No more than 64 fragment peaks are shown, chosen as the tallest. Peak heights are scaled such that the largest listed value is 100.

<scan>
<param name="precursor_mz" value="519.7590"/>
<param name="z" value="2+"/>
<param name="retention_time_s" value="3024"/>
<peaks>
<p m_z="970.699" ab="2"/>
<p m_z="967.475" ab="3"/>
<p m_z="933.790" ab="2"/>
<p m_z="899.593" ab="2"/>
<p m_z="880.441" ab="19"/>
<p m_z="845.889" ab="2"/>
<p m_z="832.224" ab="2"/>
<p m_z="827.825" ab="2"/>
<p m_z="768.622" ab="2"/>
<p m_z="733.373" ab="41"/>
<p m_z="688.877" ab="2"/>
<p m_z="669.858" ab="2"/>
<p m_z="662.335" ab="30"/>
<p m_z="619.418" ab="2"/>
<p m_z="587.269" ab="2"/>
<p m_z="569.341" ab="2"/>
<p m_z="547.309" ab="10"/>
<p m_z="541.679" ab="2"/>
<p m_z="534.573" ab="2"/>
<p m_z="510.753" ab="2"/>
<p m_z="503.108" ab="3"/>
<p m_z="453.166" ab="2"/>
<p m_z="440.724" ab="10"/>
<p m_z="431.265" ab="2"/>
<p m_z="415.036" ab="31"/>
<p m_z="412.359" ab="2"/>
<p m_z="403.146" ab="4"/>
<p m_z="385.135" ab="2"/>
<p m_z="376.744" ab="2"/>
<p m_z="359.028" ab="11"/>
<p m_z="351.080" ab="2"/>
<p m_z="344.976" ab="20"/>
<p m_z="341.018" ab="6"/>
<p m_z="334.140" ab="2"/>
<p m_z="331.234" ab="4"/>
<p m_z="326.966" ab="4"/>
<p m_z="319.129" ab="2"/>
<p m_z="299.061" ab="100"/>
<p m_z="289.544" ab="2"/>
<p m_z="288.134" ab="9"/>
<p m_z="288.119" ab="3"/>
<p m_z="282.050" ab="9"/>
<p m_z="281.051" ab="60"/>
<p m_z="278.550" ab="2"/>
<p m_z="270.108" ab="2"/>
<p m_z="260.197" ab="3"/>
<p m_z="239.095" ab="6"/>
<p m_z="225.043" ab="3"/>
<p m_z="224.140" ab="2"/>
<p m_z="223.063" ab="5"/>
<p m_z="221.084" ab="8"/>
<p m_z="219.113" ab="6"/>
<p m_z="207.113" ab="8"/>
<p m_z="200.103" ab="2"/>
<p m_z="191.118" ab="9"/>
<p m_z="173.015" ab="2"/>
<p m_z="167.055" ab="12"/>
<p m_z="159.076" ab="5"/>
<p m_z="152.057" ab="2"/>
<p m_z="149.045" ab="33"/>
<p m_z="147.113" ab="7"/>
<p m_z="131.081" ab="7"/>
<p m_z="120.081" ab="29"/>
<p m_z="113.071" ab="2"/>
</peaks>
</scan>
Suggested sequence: ASFADSEALK
P(correct): 99%
Also possible: none close
Mods: none | Molecular formula: C45H71N11O17 | Calculated monoisotopic mass: 1037.5029 Da | Explained intensity: 33% | Bond coverage: 8 of 9 | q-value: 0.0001 | From protein: Bifunctional lysine-specific demethylase and histidyl-hydroxylase (CHLRE_07g356600v5, A0A2K3DLP9) | Location: 165-174 | Taxon: Chlamydomonas reinhardtii | Precursor neutral mass: 1037.503 Da | Residues the ladder does not order: S6-E7
Peaks accounted for: 120.081 is imm. F; 131.081 is a2; 147.113 is y1; 159.076 is b2; 260.197 is y2; 270.108 is int. SEA-18; 288.119 is int. SEA; 288.134 is b3-18; 331.234 is y3; 334.140 is int. FAD; 403.146 is int. ADSE; 440.724 is y8^2; 510.753 is precursor-18^2; 547.309 is y5; 662.335 is y6; 733.373 is y7; 880.441 is y8; 967.475 is y9

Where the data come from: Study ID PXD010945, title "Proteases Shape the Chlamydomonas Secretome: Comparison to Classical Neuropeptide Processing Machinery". Taxon: Chlamydomonas reinhardtii. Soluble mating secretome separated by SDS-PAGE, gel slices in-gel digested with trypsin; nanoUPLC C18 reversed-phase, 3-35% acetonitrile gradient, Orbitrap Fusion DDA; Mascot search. Sample details: material: soluble secretome of mating gametes; extract: SDS-PAGE gel slice, tryptic digest. Proteins were subjected to digestion with trypsin. Spectrometer: Orbitrap Fusion.